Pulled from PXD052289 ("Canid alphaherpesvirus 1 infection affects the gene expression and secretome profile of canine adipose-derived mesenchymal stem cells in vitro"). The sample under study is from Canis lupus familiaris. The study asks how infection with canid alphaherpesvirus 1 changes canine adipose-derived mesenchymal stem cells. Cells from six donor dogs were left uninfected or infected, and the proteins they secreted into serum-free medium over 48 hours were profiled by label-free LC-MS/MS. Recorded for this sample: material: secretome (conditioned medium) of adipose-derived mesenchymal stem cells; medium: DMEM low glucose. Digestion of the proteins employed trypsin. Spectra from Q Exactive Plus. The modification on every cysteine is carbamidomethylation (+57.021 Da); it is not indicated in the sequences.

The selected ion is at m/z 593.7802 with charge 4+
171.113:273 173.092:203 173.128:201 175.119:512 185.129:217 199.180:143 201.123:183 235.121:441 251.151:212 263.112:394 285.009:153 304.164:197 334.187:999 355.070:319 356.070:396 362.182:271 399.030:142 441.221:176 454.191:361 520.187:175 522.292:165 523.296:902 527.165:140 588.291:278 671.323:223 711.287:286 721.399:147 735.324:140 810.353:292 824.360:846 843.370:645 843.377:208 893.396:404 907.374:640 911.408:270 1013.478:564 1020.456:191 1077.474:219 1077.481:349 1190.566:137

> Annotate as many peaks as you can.
175.119: y1 | 185.129: b2 | 304.164: y2 | 441.221: y3 | 454.191: y7²⁺ | 527.165: internal-CNHD | 588.291: y4 | 671.323: y5-CH4SO | 711.287: b6 | 735.324: y5 | 810.353: b7 | 843.377: y7-CH4SO | 893.396: b8-H2O | 907.374: y7 | 911.408: b8 | 1013.478: y9-CH4SO | 1020.456: y8 | 1077.481: y9 | 1190.566: y10

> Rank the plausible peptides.
1. ALCNHDVTVTAIGIGDM[Oxidation]FHER, probability 0.90

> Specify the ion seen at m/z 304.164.
The annotation at m/z 304.164 is y2, which stands for the last 2 residues (ER), charge 1+.

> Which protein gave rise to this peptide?
Collagen alpha-2(VI) chain (COL6A2, A0A8C0T5Q7), residues 753 to 773.

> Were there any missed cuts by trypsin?
None present.

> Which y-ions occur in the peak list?
y1, y2, y3, y4, y5, y7, y8, y9 and y10.